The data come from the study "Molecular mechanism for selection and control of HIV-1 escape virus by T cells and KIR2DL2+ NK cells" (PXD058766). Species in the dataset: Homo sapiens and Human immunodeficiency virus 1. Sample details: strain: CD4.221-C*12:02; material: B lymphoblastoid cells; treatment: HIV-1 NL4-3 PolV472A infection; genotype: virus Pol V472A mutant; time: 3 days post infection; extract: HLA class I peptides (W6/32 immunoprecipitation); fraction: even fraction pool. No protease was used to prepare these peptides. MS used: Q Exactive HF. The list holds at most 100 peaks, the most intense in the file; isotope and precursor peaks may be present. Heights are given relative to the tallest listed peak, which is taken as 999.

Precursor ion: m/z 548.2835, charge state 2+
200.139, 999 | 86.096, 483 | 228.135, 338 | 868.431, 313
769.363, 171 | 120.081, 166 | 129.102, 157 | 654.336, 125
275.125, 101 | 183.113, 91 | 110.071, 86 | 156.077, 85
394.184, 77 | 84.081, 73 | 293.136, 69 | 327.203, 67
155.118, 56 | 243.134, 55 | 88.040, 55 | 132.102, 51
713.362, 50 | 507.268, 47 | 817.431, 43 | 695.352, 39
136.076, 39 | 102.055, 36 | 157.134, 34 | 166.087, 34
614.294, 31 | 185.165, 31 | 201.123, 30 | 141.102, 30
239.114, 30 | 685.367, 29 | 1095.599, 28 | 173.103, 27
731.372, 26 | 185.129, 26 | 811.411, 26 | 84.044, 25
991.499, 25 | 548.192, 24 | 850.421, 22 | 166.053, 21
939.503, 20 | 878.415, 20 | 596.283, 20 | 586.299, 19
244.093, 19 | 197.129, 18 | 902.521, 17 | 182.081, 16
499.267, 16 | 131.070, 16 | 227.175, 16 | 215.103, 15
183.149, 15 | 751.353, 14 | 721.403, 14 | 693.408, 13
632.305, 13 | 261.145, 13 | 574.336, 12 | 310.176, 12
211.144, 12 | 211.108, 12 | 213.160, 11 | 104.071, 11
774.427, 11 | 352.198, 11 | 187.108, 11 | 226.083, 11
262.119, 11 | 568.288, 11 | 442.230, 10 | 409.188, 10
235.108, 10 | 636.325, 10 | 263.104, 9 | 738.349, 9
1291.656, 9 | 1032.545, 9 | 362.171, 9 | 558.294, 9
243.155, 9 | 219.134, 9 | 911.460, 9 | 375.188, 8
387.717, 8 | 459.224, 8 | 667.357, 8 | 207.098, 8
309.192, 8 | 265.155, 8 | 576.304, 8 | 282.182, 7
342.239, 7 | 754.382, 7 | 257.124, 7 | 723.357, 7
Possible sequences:
#1 NIVDFLTHH: firm
Chemical formula: C50H74N14O14; Mass error: +1.4 ppm; Matched intensity: 68%; Bonds covered: 7 of 8; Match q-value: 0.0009; Measured neutral mass: 1094.552 Da; Residues the ladder does not order: N1-I2
Peak assignments: 86.096 Imm-L/I, 88.040 Imm-D, 110.071 Imm-H, 120.081 Imm-F, 156.077 y1, 185.165 internal IV-CO, 187.108 internal VD-CO, 200.139 a2, 211.108 b2-NH3, 213.160 internal IV, 215.103 internal VD, 228.135 b2, 235.108 internal DF-CO, 239.114 internal TH, 263.104 internal DF, 275.125 y2-H2O, 293.136 y2, 309.192 b3-H2O, 310.176 b3-NH3, 327.203 b3, 352.198 internal LTH, 362.171 internal VDF, 394.184 y3, 442.230 b4, 499.267 internal FLTH, 507.268 y4, 636.325 y5-H2O, 654.336 y5, 751.353 y6-H2O, 769.363 y6, 850.421 y7-H2O, 868.431 y7